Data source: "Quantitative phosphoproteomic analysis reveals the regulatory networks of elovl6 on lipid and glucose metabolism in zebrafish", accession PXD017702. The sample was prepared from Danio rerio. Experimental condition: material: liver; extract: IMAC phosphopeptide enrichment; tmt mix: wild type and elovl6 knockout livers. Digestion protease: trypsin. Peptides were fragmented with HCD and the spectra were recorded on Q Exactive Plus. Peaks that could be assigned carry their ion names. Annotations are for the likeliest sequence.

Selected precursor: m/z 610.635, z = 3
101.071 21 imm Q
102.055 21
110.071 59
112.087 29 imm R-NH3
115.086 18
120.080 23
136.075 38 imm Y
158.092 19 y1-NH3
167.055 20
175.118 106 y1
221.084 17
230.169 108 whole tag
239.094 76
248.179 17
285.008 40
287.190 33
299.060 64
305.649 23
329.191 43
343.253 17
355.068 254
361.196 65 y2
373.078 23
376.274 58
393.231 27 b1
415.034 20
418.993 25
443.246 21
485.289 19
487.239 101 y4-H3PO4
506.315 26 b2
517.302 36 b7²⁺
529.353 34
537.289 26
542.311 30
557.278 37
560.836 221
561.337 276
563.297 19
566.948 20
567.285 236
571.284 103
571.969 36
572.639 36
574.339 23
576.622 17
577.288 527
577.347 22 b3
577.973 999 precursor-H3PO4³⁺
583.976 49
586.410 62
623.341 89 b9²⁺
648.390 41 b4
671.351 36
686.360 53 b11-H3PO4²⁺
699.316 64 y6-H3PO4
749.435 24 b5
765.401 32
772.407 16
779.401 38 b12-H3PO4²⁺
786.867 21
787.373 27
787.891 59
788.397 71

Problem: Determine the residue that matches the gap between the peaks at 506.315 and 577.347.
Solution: The residue matching the gap of 71.032 is alanine (A), residue mass 71.037.

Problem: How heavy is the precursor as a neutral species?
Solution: Result 1828.883 Da; calc: (m/z − 1.00728) × 3.

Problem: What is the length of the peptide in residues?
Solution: The peptide has 13 residues.

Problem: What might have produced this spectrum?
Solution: (+229.16)-YIAATQRPDGS(+79.97)WR [very strong, 99%]